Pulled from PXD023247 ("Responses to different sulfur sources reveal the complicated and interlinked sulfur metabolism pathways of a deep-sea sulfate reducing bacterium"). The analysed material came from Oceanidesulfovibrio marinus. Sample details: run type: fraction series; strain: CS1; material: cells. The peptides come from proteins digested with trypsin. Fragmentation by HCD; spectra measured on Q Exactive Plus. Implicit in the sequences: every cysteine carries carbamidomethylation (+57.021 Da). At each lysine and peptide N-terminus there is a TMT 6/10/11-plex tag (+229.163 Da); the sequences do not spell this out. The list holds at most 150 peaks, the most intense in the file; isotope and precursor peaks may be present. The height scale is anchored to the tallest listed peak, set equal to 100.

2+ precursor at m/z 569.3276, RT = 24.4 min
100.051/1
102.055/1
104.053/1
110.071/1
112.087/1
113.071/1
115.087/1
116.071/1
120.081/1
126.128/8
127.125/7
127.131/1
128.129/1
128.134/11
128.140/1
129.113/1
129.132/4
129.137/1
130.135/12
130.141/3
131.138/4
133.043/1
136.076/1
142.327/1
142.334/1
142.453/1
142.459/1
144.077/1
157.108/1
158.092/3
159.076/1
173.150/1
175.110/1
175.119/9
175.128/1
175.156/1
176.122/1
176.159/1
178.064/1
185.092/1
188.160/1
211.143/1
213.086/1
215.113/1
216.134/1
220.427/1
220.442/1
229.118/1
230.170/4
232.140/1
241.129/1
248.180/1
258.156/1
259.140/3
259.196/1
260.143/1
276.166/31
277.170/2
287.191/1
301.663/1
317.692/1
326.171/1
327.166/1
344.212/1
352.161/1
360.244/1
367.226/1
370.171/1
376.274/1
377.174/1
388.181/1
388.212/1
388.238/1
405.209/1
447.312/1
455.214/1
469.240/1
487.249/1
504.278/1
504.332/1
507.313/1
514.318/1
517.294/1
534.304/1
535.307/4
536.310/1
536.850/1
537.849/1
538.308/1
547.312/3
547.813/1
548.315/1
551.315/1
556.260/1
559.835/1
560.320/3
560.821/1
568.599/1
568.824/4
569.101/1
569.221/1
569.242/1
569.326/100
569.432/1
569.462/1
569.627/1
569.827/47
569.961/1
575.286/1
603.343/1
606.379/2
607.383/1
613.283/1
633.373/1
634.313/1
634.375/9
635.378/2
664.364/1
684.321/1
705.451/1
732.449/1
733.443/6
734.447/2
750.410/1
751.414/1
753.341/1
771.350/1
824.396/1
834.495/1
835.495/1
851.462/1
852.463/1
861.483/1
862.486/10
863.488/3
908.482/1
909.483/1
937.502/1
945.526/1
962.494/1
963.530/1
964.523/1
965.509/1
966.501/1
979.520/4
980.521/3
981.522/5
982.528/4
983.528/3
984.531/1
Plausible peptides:
- GTFVVETR: confident, 99%
Theoretical neutral mass: 1136.6393 Da
Mass error: +1.2 ppm
Matched intensity: 70%
Backbone bonds with an ion: 7 of 7
Protein match: DNA-binding protein (DQK91_06815, A0A6P1ZIL1)
Position in protein: 48-55
Organism: Oceanidesulfovibrio marinus
Termini: one end was not made by the enzyme
Order taken from the database: none
Matched peaks: 569.326 prec(2+) | 276.166 y2 | 130.135 reporter | 128.134 reporter | 862.486 b6 | 175.119 y1 | 634.375 b4 | 126.128 reporter | 127.125 reporter | 733.443 b5 | 129.132 reporter | 230.170 intact tag | 535.307 b3 | 131.138 reporter | 259.140 y2-NH3 | 863.488 b6 isotope | 158.092 y1-NH3 | 130.141 reporter | 560.320 prec-H2O(2+) | 734.447 b5 isotope | 635.378 b4 isotope | 277.170 y2 isotope | 606.379 a4 | 834.495 a6 | 388.238 b2 | 287.191 b1 | 102.055 E immonium | 112.087 R-NH3 immonium | 963.530 b7 | 750.410 y6 | 705.451 a5 | 560.821 prec-H2O(2+) isotope | 536.310 b3 isotope | 504.278 y4 | 507.313 a3 | 388.181 y3-NH3 | 128.129 reporter | 129.137 reporter | 603.343 y5 | 127.131 reporter | 835.495 a6 isotope | 258.156 y2-H2O | 851.462 y7 | 405.209 y3 | 229.118 int VE | 157.108 y1-H2O | 360.244 a2 | 259.196 a1 | 176.122 y1 isotope | 607.383 a4 isotope | 487.249 y4-NH3 | 751.414 y6 isotope | 260.143 y2-NH3 isotope | 517.294 b3-H2O | 852.463 y7 isotope | 128.140 reporter | 945.526 b7-H2O | 120.081 F immonium | 129.113 R immonium